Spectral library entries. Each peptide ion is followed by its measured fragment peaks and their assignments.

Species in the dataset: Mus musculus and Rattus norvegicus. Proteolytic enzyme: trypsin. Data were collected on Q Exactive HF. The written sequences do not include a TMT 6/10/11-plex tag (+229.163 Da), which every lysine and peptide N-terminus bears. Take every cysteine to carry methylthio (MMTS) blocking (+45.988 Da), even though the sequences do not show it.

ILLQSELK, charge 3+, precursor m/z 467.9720
110.071:259,
112.086:340,
116.070:369,
120.080:1952,
136.075:511,
153.065:275,
157.133:245,
158.116:3518,
159.091:352,
167.080:371,
173.149:384,
175.118:1485,
176.158:280,
186.111:1057,
188.159:1040,
195.111:250,
198.087:248,
212.102:573,
230.158:468,
230.169:9843 intact tag,
237.166:338,
244.164:462,
269.147:307,
272.134:296,
315.257:3022 a1,
316.216:564,
330.231:406,
333.145:613,
341.216:1512,
343.251:5278 b1,
344.211:4311 y4-H2O++,
358.226:1027,
375.271:360,
376.273:9999 y1,
386.259:341,
428.341:442 a2,
430.284:1049,
441.262:349,
447.310:492,
456.336:4685 b2,
461.244:2074,
471.310:500,
473.326:3005,
475.343:1936,
489.357:3867 y2,
490.320:1599,
501.321:554,
544.304:1042,
560.310:445,
569.421:3042 b3,
588.330:1847,
604.383:1824,
618.401:438 y3,
631.349:361,
657.388:366,
685.403:416,
697.479:1406 b4,
701.413:998,
702.385:580,
703.419:368,
705.428:1455 y4,
772.449:562,
816.500:370,
859.784:381
Chance of being right: 99%

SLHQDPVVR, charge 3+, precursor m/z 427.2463
110.071:9999 H immonium,
112.086:172 R-NH3 immonium,
116.070:500,
136.075:200,
142.097:482,
158.091:728 y1-NH3,
169.133:2235 PV-CO internal,
173.149:266,
175.118:2539 y1,
176.159:568,
181.060:217,
185.091:182,
186.152:543,
188.159:517,
197.127:1394 PV internal,
203.102:255,
203.126:245,
227.064:218,
230.169:6445 intact tag,
235.656:641 y4++,
244.092:182 QD internal,
257.159:963 y2-NH3,
270.177:234,
273.211:190,
274.186:568 y2,
284.174:298 b3++,
289.206:2278 a1,
292.688:964,
299.189:234,
301.242:1348,
317.200:6249 b1,
324.117:174,
334.207:175,
348.203:635 b4++,
359.202:251,
363.175:267,
373.254:465 y3,
376.274:1395,
394.774:892,
397.203:885 b5-NH3++,
402.289:2810 a2,
405.717:2182 b5++,
405.949:4738,
412.273:538 b2-H2O,
421.571:301 parent-NH3+++,
422.273:501,
430.284:6035 b2,
447.310:249,
453.279:558 y4-NH3,
454.244:270 b6++,
463.305:204,
470.306:7079 y4,
494.191:228,
529.357:259,
529.856:633,
539.346:845 a3,
562.845:296,
563.359:301,
567.343:2434 b3,
585.332:819 y5,
611.375:185,
696.364:221 y6-NH3,
713.391:778 y6,
810.425:208 b5
Chance of being right: 99%